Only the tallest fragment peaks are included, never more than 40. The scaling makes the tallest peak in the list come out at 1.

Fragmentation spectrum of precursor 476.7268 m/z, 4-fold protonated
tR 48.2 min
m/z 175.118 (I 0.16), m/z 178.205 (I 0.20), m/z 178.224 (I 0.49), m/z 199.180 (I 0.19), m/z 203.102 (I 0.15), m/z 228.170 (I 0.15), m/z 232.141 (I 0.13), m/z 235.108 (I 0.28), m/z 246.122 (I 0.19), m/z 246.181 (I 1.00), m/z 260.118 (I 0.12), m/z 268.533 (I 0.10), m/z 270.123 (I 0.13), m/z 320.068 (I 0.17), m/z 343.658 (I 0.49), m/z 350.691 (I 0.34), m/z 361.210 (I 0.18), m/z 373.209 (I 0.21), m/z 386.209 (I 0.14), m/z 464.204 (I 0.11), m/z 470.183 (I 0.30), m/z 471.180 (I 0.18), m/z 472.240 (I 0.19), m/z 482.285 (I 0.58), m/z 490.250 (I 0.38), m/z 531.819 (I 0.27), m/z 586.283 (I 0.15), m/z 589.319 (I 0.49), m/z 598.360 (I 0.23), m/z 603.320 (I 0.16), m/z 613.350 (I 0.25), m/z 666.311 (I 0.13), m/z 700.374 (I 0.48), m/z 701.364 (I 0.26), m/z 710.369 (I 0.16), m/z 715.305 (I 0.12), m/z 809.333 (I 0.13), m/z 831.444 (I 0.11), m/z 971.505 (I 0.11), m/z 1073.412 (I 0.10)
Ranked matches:
* MSHGGPFTEEK(+114.04)VEDVK (highly likely)
Modified residues: a diglycine remnant of ubiquitin on K11; Bond coverage: 5 of 15; Taxon: Homo sapiens; Observed mass: 1902.878 Da; Order not shown by the fragments: M1-G5, P6-K11, V15-K16
Marked peaks:
246.181,y2
361.210,y3
490.250,y4
589.319,y5
470.183,b5
228.170,y2-H2O
472.240,y4-H2O
586.283,int. K(+114.04)VED

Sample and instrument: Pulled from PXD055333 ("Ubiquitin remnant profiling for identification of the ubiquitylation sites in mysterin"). The specimen is from Homo sapiens. Conditions of this sample: strain: HEK293T; material: cells; genotype: mysterin RING finger mutant (H4014N) overexpression; extract: K-ε-GG ubiquitin remnant peptide enrichment. The digest was prepared with trypsin. Note that the data were acquired on Orbitrap Fusion Lumos with HCD fragmentation.